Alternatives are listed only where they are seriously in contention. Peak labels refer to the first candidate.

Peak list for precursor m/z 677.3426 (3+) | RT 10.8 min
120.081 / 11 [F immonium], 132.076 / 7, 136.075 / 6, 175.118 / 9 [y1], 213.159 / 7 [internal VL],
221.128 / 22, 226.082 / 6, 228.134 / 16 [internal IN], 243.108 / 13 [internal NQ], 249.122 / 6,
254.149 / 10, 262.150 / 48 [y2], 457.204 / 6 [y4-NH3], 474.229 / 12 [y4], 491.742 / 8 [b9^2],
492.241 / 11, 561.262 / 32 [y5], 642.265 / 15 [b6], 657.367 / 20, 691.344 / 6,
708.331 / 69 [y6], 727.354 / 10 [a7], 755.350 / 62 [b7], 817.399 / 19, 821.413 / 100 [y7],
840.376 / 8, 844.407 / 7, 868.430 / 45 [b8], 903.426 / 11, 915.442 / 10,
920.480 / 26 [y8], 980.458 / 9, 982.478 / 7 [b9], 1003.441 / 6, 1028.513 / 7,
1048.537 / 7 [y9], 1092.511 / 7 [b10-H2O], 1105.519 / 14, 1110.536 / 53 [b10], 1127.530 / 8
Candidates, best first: {"M[Oxidation]TGHQALINQVLFSPDSR": 0.99}
Chemical formula: C87H140N26O28S
Precursor error: +0.4 ppm
Backbone bonds with an ion: 11 of 17
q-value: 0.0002
Neutral mass: 2029.006 Da
Residues the ladder does not order: M1-A6, P15-D16

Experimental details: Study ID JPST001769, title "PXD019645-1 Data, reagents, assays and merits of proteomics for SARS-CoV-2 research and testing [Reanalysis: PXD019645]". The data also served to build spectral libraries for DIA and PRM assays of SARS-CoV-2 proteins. Digestion of the proteins employed trypsin. The mass spectrometer used for acquisition was Orbitrap Fusion Lumos.